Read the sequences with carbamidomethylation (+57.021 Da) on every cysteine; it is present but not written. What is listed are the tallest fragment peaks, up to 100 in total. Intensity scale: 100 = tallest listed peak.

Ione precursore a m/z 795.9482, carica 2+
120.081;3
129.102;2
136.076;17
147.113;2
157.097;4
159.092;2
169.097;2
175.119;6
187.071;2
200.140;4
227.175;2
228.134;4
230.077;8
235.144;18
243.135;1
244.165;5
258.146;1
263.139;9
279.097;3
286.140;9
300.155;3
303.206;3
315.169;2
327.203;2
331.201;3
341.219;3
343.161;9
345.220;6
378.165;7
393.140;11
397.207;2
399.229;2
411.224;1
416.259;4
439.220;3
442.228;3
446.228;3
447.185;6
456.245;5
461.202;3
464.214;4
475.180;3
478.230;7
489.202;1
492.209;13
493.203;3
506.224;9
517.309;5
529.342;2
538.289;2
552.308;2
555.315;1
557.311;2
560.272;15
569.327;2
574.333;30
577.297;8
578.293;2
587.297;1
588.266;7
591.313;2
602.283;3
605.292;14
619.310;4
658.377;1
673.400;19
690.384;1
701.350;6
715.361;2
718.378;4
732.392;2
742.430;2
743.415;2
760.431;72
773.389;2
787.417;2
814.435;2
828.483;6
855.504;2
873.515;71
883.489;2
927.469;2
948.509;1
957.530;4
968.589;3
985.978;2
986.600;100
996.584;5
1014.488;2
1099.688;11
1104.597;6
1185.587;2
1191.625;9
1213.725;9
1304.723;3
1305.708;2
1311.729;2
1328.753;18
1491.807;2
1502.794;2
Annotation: y1 (175.119), y4 (416.259), y5 (517.309), y6 (574.333), y7 (673.400), y8 (760.431), y9 (873.515), y10 (986.600), y11 (1099.688), y12 (1213.725), y13 (1328.753), y14 (1491.807), b2 (263.139), b3 (378.165), b4 (492.209), b5 (605.292), b6 (718.378), y9-H2O (855.504), y10-H2O (968.589), y13-NH3 (1311.729), b4-NH3 (475.180), b5-NH3 (588.266), b6-NH3 (701.350), b7-NH3 (814.435), a2 (235.144), a4 (464.214), a5 (577.297), a6 (690.384), int(NI-CO) (200.140), int(IL) (227.175), int(NI) (228.134), int(DN) (230.077), int(VGT) (258.146), int(YD) (279.097), int(NIL) (341.219), int(DNI) (343.161), int(YDN) (393.140), int(DNIL) (456.245), int(YDNI) (506.224), immonium Y (136.076)
Peptide call: VYDNILLSVGTAGIR, probability 99%
Modifications: none
Formula: C71H119N19O22
Calculated mass: 1589.8777 Da
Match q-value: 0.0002
From protein: Uncharacterized protein (PBR_1494, D8DTR0)
Residues: 125-139
Neutral mass: 1589.882 Da
Looks chimeric with: VGELSFEGLELATPK (2+), giving y1 (147.113), b2 (157.097), y2 (244.165), b3 (286.140), y6 (658.377), y8 (828.483), y9 (957.530), y10 (1104.597), y11 (1191.625)

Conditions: The origin of the sample is Segatella baroniae B14. Recorded for this sample: strain: B14; material: cells; medium: M2-B. The digesting enzyme was trypsin. For these measurements the instrument was Q Exactive HF and fragmentation was done by HCD.